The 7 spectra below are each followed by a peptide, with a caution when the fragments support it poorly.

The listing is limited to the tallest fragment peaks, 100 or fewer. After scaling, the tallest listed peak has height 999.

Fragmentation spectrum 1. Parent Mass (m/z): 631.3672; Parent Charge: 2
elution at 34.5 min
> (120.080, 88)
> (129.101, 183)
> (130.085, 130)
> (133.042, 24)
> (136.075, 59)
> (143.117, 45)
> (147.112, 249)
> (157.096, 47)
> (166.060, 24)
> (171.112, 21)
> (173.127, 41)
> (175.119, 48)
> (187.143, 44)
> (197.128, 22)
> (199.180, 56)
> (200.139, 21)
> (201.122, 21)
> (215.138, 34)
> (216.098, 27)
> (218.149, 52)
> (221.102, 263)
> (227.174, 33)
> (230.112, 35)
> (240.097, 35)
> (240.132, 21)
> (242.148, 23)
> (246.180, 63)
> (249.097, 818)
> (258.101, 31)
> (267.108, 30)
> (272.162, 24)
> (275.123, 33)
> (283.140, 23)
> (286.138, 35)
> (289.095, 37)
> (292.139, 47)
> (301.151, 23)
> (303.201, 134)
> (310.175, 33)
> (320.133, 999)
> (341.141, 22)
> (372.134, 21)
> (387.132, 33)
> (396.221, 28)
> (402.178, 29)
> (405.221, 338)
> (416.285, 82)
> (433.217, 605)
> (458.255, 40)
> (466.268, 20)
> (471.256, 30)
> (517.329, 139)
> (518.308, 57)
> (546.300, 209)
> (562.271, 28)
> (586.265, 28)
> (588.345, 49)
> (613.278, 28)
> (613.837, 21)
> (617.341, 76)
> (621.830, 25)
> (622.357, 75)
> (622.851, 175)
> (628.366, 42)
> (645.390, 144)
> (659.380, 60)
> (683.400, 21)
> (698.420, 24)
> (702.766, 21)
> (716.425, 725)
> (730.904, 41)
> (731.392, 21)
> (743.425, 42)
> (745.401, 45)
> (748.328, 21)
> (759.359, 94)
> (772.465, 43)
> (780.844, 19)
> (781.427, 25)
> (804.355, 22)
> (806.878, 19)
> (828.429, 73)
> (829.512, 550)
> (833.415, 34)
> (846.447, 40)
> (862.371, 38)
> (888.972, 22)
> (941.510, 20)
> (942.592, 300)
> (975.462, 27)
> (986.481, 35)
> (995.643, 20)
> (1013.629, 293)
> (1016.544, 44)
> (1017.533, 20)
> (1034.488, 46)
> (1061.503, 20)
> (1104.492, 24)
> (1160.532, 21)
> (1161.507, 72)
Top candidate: (pyro)-EHALLAQTLGVK
How sure: 0.75
Precursor neutral mass: 1260.720 Da
Labelled peaks: b3 at 320.133 | b2 at 249.097 | y7 at 716.425 | b4 at 433.217 | y8 at 829.512 | a4 at 405.221 | y9 at 942.592 | y10 at 1013.629 | a2 at 221.102 | y1 at 147.112 | b5 at 546.300 | y1-H2O at 129.101 | p-NH3++ at 622.851 | y6 at 645.390 | y5 at 517.329 | y3 at 303.201 | y1-NH3 at 130.085 | y4 at 416.285 | b6 at 617.341 | p-H2O++ at 622.357 | b8-H2O at 828.429 | y2 at 246.180 | a5 at 518.308 | internal-LL-CO at 199.180 | internal-GV at 157.096 | a3 at 292.139 | b7 at 745.401 | internal-LG-CO at 143.117 | internal-TL-CO at 187.143 | b10 at 1016.544 | y6-NH3 at 628.366 | b8 at 846.447 | internal-QT at 230.112 | internal-TL at 215.138 | internal-LL at 227.174 | b9-H2O++ at 471.256 | y7-H2O at 698.420 | internal-AQT-H2O at 283.140 | internal-AQT at 301.151 | internal-TL-H2O at 197.128 | internal-LG at 171.112 | b9-H2O at 941.510

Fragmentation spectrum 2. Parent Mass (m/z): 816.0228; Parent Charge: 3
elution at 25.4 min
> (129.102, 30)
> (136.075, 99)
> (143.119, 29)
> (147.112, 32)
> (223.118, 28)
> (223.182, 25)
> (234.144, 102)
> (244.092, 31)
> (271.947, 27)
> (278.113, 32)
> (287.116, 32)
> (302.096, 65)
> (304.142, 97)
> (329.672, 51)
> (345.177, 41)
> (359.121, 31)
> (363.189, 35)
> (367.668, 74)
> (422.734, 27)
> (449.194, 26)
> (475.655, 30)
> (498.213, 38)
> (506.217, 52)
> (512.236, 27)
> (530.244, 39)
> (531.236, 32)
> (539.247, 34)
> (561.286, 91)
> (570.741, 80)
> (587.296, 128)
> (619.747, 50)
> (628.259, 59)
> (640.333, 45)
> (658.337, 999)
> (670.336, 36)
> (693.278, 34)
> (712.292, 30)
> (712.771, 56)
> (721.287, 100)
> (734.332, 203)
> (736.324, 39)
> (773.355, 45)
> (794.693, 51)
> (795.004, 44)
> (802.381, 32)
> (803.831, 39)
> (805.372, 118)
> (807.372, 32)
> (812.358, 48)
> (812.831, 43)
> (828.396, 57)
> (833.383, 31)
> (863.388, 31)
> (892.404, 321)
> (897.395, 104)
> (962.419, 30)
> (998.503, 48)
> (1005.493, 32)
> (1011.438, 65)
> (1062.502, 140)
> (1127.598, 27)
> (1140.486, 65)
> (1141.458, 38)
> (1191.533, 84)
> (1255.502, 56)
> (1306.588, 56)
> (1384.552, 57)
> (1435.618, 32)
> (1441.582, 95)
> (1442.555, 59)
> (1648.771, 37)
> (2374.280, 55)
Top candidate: MRPSVM(diox)YNEDEGLSM(ox)PPTESK
How sure: 0.50
Other possibilities: M(diox)RPSVMYNEDEGLSM(ox)PPTESK, 0.35
Precursor neutral mass: 2445.047 Da
Labelled peaks for the leading candidate: y6 at 658.337 | y8 at 892.404 | b6 at 734.332 | y10 at 1062.502 | y7 at 805.372 | b7 at 897.395 | y2 at 234.144 | b12++ at 721.287 | immonium Y at 136.075 | b12 at 1441.582 | y5 at 561.286 | y11 at 1191.533 | b9++ at 570.741 | b6++ at 367.668 | internal-DEG at 302.096 | b9 at 1140.486 | b8 at 1011.438 | b10++ at 628.259 | b11 at 1384.552 | b12-NH3++ at 712.771 | b10 at 1255.502 | y12 at 1306.588 | b8++ at 506.217 | p-CH4SO+++ at 794.693 | y6++ at 329.672 | b10-NH3++ at 619.747 | y6-H2O at 640.333 | b14-NH3++ at 812.831 | y3-H2O at 345.177 | b20-H2O++ at 1141.458 | y3 at 363.189 | y1 at 147.112 | y13 at 1435.618 | internal-YN at 278.113 | y9 at 1005.493 | internal-NE at 244.092 | internal-NED at 359.121 | y1-H2O at 129.102 | b12-H2O++ at 712.292 | internal-PPTES at 512.236 | b7++ at 449.194

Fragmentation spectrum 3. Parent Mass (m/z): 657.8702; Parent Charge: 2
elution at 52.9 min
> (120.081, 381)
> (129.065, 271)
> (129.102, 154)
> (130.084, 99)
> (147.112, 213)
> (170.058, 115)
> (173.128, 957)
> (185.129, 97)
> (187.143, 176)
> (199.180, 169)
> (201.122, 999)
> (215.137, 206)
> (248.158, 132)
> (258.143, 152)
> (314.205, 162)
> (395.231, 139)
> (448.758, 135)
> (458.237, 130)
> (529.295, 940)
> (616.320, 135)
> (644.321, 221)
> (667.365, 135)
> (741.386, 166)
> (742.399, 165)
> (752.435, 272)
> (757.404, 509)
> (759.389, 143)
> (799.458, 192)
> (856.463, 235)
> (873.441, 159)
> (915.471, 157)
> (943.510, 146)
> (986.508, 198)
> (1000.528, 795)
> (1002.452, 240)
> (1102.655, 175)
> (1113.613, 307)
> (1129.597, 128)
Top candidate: SLLGSVLDPVADK isolated at M+1
How sure: 0.99
Chemical formula: C58H100N14O20; Precursor neutral mass: 1313.726 Da (M+1 peak)
Labelled peaks: b2 at 201.122 | a2 at 173.128 | y5 at 529.295 | y10 at 1000.528 | y7 at 757.404 | y11 at 1113.613 | y8 at 856.463 | y6 at 644.321 | y1 at 147.112 | b3 at 314.205 | y1-H2O at 129.102 | internal-LGS at 258.143 | y9 at 943.510 | y1-NH3 at 130.084

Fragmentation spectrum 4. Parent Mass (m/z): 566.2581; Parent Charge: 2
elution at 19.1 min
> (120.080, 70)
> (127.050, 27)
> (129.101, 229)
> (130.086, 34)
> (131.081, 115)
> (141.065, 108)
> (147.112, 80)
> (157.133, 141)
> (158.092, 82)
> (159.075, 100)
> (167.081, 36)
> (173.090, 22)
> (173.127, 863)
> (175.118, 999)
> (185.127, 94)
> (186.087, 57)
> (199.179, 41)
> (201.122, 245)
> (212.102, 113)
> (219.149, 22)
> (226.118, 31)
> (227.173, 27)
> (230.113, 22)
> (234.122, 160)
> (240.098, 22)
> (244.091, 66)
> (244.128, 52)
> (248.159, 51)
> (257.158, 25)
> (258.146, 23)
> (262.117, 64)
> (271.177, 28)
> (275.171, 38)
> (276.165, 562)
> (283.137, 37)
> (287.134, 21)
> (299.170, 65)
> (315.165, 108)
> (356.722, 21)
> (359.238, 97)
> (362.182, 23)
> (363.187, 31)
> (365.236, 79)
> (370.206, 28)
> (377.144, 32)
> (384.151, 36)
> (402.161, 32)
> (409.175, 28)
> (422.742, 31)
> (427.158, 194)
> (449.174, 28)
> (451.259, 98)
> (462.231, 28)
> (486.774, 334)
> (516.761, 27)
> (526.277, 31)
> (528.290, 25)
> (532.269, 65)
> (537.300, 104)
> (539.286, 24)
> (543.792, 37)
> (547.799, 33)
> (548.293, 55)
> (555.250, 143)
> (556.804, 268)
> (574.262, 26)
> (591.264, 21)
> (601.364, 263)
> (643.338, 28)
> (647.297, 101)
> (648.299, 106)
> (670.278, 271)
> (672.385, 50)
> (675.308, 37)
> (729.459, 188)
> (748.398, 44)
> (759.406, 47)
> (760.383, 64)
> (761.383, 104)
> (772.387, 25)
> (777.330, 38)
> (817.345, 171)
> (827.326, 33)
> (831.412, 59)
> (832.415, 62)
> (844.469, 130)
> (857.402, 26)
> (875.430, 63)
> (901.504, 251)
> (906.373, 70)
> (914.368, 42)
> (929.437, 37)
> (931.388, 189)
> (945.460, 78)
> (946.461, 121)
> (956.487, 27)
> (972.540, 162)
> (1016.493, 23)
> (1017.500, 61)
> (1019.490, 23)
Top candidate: SINFDKC(triox)TR
How sure: 0.90
Chemical formula: C45H74N14O18S; Precursor neutral mass: 1130.502 Da
Labelled peaks: y1 at 175.118 | a2 at 173.127 | y2 at 276.165 | y5 at 670.278 | b2 at 201.122 | y3 at 427.158 | y7 at 931.388 | y6 at 817.345 | internal-NF-CO at 234.122 | y4 at 555.250 | b3 at 315.165 | y1-NH3 at 158.092 | immonium F at 120.080 | internal-NF at 262.117 | internal-DK at 244.128 | y7-NH3 at 914.368 | internal-NFD at 377.144 | y6++ at 409.175 | b4 at 462.231

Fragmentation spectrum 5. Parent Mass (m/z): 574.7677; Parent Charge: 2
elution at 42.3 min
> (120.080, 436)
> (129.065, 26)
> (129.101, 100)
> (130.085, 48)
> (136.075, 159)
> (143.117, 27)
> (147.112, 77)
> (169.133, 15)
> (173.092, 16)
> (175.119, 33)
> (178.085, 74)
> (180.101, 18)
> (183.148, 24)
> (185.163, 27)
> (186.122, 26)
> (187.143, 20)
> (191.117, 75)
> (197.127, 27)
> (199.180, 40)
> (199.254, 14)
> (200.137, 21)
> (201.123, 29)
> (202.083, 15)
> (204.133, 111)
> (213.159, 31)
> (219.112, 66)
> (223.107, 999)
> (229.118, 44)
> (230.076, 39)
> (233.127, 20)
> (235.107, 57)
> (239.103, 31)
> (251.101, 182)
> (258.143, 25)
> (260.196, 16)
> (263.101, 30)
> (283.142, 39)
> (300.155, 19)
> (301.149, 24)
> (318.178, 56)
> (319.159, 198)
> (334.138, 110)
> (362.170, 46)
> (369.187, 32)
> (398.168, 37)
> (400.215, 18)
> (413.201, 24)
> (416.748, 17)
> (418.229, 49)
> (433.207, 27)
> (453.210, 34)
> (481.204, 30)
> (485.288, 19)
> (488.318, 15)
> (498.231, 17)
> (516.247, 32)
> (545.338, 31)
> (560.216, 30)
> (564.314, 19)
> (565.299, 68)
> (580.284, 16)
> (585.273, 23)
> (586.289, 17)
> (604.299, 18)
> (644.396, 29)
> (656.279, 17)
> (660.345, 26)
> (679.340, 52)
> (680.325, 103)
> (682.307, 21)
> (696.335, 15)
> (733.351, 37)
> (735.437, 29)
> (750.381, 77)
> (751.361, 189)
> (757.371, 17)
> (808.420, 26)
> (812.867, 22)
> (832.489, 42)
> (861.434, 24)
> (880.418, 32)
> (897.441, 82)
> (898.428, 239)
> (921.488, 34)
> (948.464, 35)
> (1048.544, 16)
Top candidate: SYFADFVN(deam)GK
How sure: 0.98
Chemical formula: C54H73N11O17; Precursor neutral mass: 1147.521 Da
Labelled peaks: a2 at 223.107 | immonium F at 120.080 | y8 at 898.428 | y3 at 319.159 | y7 at 751.361 | b2 at 251.101 | immonium Y at 136.075 | y2 at 204.133 | internal-FAD at 334.138 | y6 at 680.325 | y1-H2O at 129.101 | y1 at 147.112 | internal-FA-CO at 191.117 | y5 at 565.299 | internal-FA at 219.112 | internal-DF-CO at 235.107 | y4 at 418.229 | y1-NH3 at 130.085 | internal-DFV at 362.170 | b3 at 398.168 | y7-H2O at 733.351 | y8-H2O at 880.418 | internal-FADF at 481.204 | internal-DF at 263.101 | internal-ADFV at 433.207 | y2-H2O at 186.122 | y3-H2O at 301.149 | y4-H2O at 400.215

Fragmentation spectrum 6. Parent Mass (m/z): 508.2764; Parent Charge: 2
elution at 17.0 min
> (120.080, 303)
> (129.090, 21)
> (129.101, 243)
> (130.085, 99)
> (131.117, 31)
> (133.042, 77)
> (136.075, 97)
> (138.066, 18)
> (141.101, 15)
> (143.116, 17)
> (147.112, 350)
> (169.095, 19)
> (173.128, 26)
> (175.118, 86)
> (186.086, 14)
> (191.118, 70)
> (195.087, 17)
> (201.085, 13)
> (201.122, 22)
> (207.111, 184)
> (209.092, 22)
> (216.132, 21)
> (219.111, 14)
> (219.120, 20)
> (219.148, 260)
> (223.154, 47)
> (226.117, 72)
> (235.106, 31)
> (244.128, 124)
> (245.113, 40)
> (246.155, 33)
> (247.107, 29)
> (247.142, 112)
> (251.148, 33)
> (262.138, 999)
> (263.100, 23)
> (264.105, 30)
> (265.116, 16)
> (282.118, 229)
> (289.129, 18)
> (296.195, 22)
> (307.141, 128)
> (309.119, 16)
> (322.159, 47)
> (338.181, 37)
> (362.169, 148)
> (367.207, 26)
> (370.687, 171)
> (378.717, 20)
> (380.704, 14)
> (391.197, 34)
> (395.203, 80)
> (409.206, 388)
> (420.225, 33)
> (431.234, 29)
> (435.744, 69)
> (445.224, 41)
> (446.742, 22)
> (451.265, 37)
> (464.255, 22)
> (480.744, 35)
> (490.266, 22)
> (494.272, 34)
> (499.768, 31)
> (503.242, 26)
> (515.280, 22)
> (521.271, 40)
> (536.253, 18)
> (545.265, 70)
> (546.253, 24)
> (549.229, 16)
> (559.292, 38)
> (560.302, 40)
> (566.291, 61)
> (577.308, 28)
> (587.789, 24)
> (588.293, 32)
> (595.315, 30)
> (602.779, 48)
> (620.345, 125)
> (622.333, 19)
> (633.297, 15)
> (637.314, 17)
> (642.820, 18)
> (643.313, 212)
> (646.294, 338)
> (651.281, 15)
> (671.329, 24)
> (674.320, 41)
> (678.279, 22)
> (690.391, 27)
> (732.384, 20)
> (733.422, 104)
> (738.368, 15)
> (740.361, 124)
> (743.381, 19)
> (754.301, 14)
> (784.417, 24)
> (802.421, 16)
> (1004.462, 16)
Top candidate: SGHIVTLC(cam)K isolated at M+1
How sure: 0.99
Chemical formula: C43H75N13O13S; Precursor neutral mass: 1014.538 Da (M+1 peak)
Labelled peaks: y1 at 147.112 | y1-H2O at 129.101 | b3 at 282.118 | y2 at 307.141 | y5 at 620.345 | y6 at 733.422 | y1-NH3 at 130.085 | b4 at 395.203 | immonium C(cam) at 133.042 | y7++ at 435.744 | y4 at 521.271 | b5 at 494.272 | y3 at 420.225 | b6 at 595.315 | b3-H2O at 264.105 | b6-H2O at 577.308 | b7-H2O at 690.391 | a4 at 367.207 | y8++ at 464.255 | y2-H2O at 289.129

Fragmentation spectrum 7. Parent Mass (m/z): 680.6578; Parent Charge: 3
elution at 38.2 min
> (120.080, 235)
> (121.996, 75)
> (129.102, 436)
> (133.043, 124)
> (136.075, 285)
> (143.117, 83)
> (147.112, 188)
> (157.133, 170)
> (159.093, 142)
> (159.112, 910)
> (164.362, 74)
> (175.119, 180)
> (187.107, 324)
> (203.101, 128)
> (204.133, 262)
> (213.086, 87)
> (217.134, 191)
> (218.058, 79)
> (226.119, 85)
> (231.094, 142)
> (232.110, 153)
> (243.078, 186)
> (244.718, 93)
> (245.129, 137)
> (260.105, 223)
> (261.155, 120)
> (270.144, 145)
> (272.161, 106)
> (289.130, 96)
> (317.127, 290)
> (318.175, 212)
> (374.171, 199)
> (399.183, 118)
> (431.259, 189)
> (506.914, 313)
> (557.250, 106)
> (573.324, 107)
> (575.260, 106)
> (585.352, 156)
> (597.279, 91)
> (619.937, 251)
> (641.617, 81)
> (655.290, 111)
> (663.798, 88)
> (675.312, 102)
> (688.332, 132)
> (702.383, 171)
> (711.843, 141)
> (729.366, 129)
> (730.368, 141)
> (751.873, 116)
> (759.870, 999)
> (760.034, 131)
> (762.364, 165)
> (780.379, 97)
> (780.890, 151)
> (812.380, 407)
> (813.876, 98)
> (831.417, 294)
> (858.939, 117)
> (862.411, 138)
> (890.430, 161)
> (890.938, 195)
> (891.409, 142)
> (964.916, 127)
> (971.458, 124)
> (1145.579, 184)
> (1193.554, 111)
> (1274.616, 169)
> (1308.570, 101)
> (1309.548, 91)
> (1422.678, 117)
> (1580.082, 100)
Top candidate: VC(cam)GVTTLDYDHM(ox)SILGNK isolated at M+1
How sure: 0.95
Chemical formula: C86H139N23O30S2; Precursor neutral mass: 2038.952 Da (M+1 peak)
Labelled peaks: y1-H2O at 129.102 | y14++ at 812.380 | b3 at 317.127 | immonium Y at 136.075 | b2 at 260.105 | y3 at 318.175 | y16++ 13C at 890.938 | y4 at 431.259 | y1 at 147.112 | y16++ at 890.430 | a2 at 232.110 | immonium C(cam) at 133.043 | y2 at 261.155 | y10 at 1193.554 | y11 at 1308.570 | y14-CH4SO++ at 780.379 | a3 at 289.130 | y10++ at 597.279

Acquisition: The sample comes from Caenorhabditis elegans. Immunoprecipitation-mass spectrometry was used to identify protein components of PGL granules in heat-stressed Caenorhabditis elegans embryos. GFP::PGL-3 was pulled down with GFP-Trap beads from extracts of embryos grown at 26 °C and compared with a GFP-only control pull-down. Enzyme: trypsin. MS instrument: Orbitrap Exploris 480 | fragmentation: HCD.